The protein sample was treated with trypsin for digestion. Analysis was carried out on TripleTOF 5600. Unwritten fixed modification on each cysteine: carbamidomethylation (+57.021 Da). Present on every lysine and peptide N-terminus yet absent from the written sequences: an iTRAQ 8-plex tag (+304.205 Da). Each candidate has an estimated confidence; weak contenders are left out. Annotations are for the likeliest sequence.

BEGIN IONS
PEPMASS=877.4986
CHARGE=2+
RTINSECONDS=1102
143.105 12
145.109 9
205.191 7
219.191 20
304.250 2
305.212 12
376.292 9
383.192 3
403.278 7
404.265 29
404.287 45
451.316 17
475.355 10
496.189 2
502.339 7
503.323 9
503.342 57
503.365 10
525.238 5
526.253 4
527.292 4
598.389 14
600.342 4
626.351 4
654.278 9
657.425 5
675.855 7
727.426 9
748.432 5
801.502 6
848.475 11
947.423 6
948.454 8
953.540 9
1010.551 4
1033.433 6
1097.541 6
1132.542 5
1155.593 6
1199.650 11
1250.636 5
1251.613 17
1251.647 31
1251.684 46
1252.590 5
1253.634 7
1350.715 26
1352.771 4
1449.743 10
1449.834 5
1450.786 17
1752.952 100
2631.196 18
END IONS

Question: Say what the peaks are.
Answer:
mz,ion
451.316,y1 +K
598.389,y2 +F
727.426,y3 +E
953.540,y5 +PE
1010.551,y6 +G
1251.647,y9 +PGS
1350.715,y10 +V
675.855,y10++
404.287,b1 +V
503.342,b2 +V
657.425,b4 +PG
376.292,a1
475.355,a2
305.212,tag ion

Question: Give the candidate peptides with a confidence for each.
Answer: VVPGSGPEEFK [0.99]

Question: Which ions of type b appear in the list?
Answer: b1, b2 and b4.